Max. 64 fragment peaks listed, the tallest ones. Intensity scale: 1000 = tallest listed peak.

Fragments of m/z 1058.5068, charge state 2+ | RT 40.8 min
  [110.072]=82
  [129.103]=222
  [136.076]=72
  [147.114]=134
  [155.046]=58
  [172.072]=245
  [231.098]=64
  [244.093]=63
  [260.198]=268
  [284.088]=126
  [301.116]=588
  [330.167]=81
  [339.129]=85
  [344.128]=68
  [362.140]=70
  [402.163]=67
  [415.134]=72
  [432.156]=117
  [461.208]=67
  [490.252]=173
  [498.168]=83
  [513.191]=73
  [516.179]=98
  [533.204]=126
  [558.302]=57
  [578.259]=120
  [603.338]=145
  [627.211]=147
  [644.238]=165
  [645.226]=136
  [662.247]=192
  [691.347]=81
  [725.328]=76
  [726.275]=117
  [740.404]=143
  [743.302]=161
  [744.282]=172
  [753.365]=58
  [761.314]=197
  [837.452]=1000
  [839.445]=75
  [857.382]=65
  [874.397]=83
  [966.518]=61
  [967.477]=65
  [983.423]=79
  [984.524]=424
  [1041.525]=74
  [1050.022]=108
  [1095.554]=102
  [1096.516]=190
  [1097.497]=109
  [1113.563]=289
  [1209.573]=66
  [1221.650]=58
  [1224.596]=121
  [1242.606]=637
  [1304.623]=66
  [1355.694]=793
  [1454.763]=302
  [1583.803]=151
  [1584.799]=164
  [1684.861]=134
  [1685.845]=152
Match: GNEMTEVIEEFPHLDDIK (very strong, 99%)
Monoisotopic mass: 2114.9830 Da
Bond coverage: 15 of 17
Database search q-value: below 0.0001
Species: Methanococcus maripaludis
Stretches of unproven order: G1-N2
Matched peaks: y1 (147.114), y2 (260.198), y4 (490.252), y5 (603.338), y6 (740.404), y7 (837.452), y8 (984.524), y9 (1113.563), y10 (1242.606), y11 (1355.694), y12 (1454.763), y13 (1583.803), y14 (1684.861), b2 (172.072), b3 (301.116), b4 (432.156), b5 (533.204), b6 (662.247), b7 (761.314), b8 (874.397), y1-H2O (129.103), y8-H2O (966.518), y9-H2O (1095.554), y10-H2O (1224.596), b2-NH3 (155.046), b3-NH3 (284.088), b4-NH3 (415.134), b5-NH3 (516.179), b6-H2O (644.238), b6-NH3 (645.226), b7-H2O (743.302), b8-NH3 (857.382), TE internal (231.098), NE internal (244.093), TEV internal (330.167), EMT-H2O internal (344.128), EMT internal (362.140), MTEV internal (461.208), PHLDD internal (578.259), PHLDDI internal (691.347), imm H (110.072), y13 isotope (1584.799)

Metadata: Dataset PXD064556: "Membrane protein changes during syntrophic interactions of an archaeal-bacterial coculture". Organisms in this study: Nitratidesulfovibrio vulgaris str. Hildenborough and Methanococcus maripaludis S2. Recorded for this sample: material: whole cells; medium: CCMA medium, anaerobic, 37 °C; time: stationary phase. Proteolysis: trypsin. The spectra come from Orbitrap Exploris 480, and fragmentation was by HCD.